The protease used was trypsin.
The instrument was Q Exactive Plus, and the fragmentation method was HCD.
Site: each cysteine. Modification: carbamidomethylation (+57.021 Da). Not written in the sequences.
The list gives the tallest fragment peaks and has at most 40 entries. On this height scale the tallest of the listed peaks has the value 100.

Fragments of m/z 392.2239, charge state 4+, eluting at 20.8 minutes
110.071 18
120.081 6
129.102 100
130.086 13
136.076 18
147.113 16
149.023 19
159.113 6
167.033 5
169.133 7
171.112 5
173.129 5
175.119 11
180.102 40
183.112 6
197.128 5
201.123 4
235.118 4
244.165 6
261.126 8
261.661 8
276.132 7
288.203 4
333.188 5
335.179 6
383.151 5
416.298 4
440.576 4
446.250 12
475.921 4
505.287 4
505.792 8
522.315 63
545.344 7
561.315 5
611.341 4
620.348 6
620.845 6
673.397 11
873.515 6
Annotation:
y1 +K 147.113
y3 +LR 416.298
y4 +E 545.344
y5 +Q 673.397
y7 +SL 873.515
y8++ +H 505.792
y10++ +TQ 620.348
y11+++ +P 446.250
y1-H2O 129.102
y1-NH3 130.086
y10-H2O++ 611.341
immonium H 110.071
y10++ isotope 620.845
First choice: TKPTQHSLQELRK (high)
Modified residues: none
Calculated mass: 1564.8685 Da
Precursor mass error: -1.3 ppm
Matched intensity: 44%
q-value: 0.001
Stretches of unproven order: T1-K2, T4-Q5, S7-L8, L11-R12